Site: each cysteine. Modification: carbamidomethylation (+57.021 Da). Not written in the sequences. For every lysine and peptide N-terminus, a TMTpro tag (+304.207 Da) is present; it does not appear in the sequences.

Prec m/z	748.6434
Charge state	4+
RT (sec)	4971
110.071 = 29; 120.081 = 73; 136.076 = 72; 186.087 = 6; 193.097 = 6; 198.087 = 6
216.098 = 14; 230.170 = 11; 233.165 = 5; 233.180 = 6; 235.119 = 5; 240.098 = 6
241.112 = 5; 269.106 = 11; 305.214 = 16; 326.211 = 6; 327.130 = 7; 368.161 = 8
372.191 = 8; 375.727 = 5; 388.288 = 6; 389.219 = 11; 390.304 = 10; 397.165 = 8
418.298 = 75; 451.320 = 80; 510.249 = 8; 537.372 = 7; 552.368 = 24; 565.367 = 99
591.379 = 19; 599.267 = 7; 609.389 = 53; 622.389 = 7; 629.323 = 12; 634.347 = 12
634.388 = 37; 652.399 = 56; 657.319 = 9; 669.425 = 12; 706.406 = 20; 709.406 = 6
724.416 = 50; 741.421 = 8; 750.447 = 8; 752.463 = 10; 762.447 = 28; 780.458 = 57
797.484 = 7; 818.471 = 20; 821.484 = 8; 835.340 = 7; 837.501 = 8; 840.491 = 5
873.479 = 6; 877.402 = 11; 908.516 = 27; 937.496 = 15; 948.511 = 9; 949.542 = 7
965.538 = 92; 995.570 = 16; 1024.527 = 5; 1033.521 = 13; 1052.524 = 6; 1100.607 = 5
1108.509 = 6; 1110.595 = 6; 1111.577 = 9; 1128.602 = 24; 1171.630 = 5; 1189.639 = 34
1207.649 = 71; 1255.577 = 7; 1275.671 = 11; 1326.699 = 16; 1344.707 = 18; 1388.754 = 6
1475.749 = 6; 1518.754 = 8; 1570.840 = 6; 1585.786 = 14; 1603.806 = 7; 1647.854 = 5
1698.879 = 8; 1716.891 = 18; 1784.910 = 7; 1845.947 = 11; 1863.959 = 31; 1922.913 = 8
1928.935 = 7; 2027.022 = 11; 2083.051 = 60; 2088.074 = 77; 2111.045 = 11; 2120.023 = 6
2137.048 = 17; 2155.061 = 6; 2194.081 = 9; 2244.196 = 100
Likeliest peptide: LFSQQGYFLQMHPDGTIDGTK 99%
PTMs: only the fixed ones; Elemental formula: C123[13C]14H209N29[15N]4O39S; Matched intensity: 73%; Cleavages seen: 19 of 20; Residues whose order the peaks leave open: G15-T16
Identified fragments:
110.071: immonium H
120.081: immonium F
136.076: immonium Y
186.087: internal QG
198.087: internal SQ-H2O
216.098: internal SQ
235.119: internal HP
241.112: internal MH-CO
269.106: internal MH
305.214: tag ion
368.161: internal GYF
389.219: internal FLQ
390.304: a1+
397.165: internal QMH
418.298: b1+
451.320: y1+
510.249: internal LQMH
537.372: a2+
552.368: y2+
565.367: b2+
591.379: y3-H2O+
599.267: internal PDGTID
609.389: y3+
634.388: b3-H2O+
652.399: b3+
706.406: y4-H2O+
724.416: y4+
752.463: a4+
762.447: b4-H2O+
780.458: b4+
837.501: y5+
908.516: b5+
948.511: b6-NH3+
965.538: b6+
995.570: y7+
1033.521: y16-H2O++
1100.607: a7+
1110.595: y8+
1111.577: b7-NH3+
1128.602: b7+
1189.639: y9-H2O+
1207.649: y9+
1275.671: b8+
1326.699: y10-H2O+
1344.707: y10+
1388.754: b9+
1475.749: y11+
1585.786: y12-H2O+
1603.806: y12+
1647.854: b11+
1698.879: y13-H2O+
1716.891: y13+
1784.910: b12+
1845.947: y14-H2O+
1863.959: y14+
2027.022: y15+
2137.048: b16-H2O+
2155.061: b16+
2194.081: y17-H2O+

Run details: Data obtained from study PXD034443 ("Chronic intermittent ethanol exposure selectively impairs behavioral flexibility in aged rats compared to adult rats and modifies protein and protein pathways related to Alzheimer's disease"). Origin (species): Rattus norvegicus. The sample: material: hippocampus; time: young adult (8 weeks old at start); tmt mix: ethanol gavage and water gavage rats; fraction: 13. Enzymatic digestion was performed using trypsin. The mass spectrometer used for acquisition was Q Exactive HF.